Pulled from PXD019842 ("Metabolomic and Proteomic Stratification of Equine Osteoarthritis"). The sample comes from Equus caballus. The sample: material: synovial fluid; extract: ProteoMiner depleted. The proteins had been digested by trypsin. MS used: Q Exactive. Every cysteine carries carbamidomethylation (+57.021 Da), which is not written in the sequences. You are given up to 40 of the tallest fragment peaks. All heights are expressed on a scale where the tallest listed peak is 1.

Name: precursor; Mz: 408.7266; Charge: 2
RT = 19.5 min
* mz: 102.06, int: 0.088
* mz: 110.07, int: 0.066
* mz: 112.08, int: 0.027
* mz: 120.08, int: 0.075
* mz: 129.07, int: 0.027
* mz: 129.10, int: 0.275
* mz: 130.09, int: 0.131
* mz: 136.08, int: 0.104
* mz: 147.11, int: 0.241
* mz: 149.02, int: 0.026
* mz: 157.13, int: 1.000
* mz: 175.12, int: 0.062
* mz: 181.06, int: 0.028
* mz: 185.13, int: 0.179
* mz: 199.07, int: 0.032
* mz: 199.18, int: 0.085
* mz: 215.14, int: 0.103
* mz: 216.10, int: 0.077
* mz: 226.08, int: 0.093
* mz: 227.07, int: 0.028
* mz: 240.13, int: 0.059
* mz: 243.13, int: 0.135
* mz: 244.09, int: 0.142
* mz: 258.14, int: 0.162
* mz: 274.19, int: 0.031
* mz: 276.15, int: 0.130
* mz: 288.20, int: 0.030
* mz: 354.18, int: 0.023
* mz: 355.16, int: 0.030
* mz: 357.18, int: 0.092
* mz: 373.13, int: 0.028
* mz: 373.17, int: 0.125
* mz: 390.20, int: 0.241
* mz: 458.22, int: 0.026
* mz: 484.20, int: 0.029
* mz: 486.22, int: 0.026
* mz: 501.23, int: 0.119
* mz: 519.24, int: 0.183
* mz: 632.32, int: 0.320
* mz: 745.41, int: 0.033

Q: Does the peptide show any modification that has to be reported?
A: No modification to report.

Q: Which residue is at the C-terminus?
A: K = lysine.

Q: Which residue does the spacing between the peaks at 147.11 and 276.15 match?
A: That is a gap of 129.04, so it matches glutamate (E) (residue mass 129.04).

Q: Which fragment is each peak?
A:
* 147.11 = y1 +K
* 276.15 = y2 +E
* 390.20 = y3 +N
* 519.24 = y4 +E
* 632.32 = y5 +L
* 745.41 = y6 +L
* 185.13 = b2 +AL
* 129.10 = y1-H2O
* 130.09 = y1-NH3
* 258.14 = y2-H2O
* 373.17 = y3-NH3
* 501.23 = y4-H2O
* 157.13 = a2
* 215.14 = internal-LE-CO
* 216.10 = internal-EN-CO
* 226.08 = internal-EN-H2O
* 243.13 = internal-LE
* 244.09 = internal-EN
* 357.18 = internal-LEN
* 373.13 = internal-ENE
* 486.22 = internal-LENE
* 102.06 = imm(E)

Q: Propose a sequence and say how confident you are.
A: {"ALLENEK": 0.99}

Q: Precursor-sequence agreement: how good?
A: Theory gives m/z 408.7267; the error is then -0.3 ppm.

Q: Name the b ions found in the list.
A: b2.

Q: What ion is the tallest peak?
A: The signal at m/z 157.13 corresponds to a2, namely the first 2 residues (AL), charge 1+, minus CO.

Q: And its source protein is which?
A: Moesin (MSN, A0A3Q2HM18), residues 325 to 331.